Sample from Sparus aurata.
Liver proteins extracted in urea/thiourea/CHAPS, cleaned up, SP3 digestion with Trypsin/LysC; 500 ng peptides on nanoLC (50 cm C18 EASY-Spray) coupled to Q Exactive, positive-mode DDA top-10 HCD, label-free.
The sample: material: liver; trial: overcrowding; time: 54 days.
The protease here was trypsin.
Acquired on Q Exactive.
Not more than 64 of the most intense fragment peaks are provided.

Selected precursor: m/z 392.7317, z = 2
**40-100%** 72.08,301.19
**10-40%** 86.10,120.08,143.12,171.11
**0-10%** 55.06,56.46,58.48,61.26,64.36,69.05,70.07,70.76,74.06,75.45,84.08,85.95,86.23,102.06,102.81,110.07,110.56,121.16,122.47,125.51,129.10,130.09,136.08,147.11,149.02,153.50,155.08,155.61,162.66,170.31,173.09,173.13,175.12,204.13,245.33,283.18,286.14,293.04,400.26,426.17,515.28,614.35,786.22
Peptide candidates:
1) VAVDVPGK | 0.99
Calculated mass: 783.4491 Da
Precursor error: -0.3 ppm
Share of listed intensity explained: 72%
Bond coverage: 6 of 7
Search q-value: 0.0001
Protein: 1,4-alpha-glucan branching enzyme (GBE1, A0A671V463)
Protein positions: 623-630
Stretches of unproven order: V1-A2
Fragment matches: 70.07 is P immonium; 72.08 is V immonium; 84.08 is K-17 immonium; 129.10 is y1-18; 130.09 is y1-17; 143.12 is a2; 147.11 is y1; 155.08 is internal-PG; 171.11 is b2; 204.13 is y2; 283.18 is y3-18; 286.14 is internal-AVD; 301.19 is y3; 400.26 is y4; 515.28 is y5; 614.35 is y6